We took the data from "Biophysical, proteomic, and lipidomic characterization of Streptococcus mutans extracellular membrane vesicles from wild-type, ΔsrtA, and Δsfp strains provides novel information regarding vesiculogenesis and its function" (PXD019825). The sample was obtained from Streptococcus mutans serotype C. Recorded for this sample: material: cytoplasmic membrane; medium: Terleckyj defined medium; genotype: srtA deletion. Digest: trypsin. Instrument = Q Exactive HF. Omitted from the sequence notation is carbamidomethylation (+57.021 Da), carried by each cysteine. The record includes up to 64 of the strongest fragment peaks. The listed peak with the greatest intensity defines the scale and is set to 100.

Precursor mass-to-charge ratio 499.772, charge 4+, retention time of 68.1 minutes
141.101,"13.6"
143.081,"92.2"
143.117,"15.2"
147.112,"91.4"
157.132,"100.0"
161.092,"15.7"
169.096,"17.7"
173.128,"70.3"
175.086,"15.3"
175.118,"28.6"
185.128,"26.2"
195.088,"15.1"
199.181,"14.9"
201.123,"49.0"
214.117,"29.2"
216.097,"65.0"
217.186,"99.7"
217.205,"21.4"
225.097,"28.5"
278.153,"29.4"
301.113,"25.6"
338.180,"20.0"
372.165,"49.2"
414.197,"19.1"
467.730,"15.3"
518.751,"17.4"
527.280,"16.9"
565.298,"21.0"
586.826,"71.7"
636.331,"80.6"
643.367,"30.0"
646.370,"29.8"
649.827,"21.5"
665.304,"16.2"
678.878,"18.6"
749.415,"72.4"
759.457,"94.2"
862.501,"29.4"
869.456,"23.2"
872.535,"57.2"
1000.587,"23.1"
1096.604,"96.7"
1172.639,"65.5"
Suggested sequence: VTSQISHFPHIIASSLMK 90%
Modifications: none; Calculated monoisotopic mass: 1995.0612 Da; Share of listed intensity explained: 35%; Backbone bonds with an ion: 8 of 17; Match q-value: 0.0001; Organism: Streptococcus mutans; Observed mass: 1995.059 Da; Order not shown by the fragments: V1-T2, S3-F8, P9-H10, S14-L16
Fragment matches: 147.112 y1; 278.153 y2; 565.298 y5; 636.331 y6; 749.415 y7; 862.501 y8; 1096.604 y10; 201.123 b2; 173.128 a2; 338.180 int(ISH); 372.165 int(SHF)
Probable second peptide in the scan: AAAIGDQLIEKLEK (3+), giving 143.081 b2; 214.117 b3; 646.370 y5; 759.457 y6; 872.535 y7; 1172.639 y10